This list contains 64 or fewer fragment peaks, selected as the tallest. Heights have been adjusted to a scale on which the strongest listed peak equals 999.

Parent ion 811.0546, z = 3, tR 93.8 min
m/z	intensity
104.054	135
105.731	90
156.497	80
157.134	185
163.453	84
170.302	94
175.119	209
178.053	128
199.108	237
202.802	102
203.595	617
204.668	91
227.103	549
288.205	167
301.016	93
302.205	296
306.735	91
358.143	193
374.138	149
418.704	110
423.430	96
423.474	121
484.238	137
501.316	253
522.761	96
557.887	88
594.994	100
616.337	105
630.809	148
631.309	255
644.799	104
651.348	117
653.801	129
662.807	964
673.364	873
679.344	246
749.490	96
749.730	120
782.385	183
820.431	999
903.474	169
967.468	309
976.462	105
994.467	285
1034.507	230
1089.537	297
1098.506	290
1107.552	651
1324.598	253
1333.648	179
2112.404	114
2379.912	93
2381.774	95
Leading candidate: LADELHMPSLPEMM[Oxidation]FGDNVLR
Conf.: 0.98
Modifications: oxidation on M14 | Elemental formula: C105H167N27O33S3 | Monoisotopic mass: 2430.1382 Da | Precursor mass error: +1.6 ppm | Bonds covered: 11 of 20 | Protein's organism: Homo sapiens | Observed mass: 2430.142 Da | Order not shown by the fragments: L1-H6, M7-S9, P11-E12, N18-V19
Peak labels:
* 104.05 = imm. M
* 157.13 = a2
* 175.12 = y1
* 199.11 = int(PE-CO)
* 227.10 = int(PE)
* 288.21 = y2
* 358.14 = int(PEM)
* 484.24 = y8^2+
* 501.32 = y4
* 616.34 = y5
* 630.81 = y11-CH4SO^2+
* 651.35 = a6
* 653.80 = y11-H2O^2+
* 662.81 = y11^2+
* 673.36 = y6
* 679.34 = b6
* 820.43 = y7
* 903.47 = y8-CH4SO
* 967.47 = y8
* 976.46 = b9-H2O
* 994.47 = b9
* 1034.51 = y9-CH4SO
* 1089.54 = b10-H2O
* 1098.51 = y9
* 1107.55 = b10
* 1324.60 = y11
* 1333.65 = b12

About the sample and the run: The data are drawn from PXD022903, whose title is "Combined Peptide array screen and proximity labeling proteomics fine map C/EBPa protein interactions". Derived from Homo sapiens. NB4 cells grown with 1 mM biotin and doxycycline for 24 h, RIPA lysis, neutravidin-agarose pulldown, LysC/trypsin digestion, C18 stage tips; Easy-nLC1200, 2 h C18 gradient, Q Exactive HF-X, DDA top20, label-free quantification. Recorded for this sample: strain: NB4; material: cells; extract: neutravidin pulldown of biotinylated proteins; method: BioID, label-free DDA, Q Exactive HF-X. The protein sample was treated with trypsin for digestion. Fragmentation method: HCD.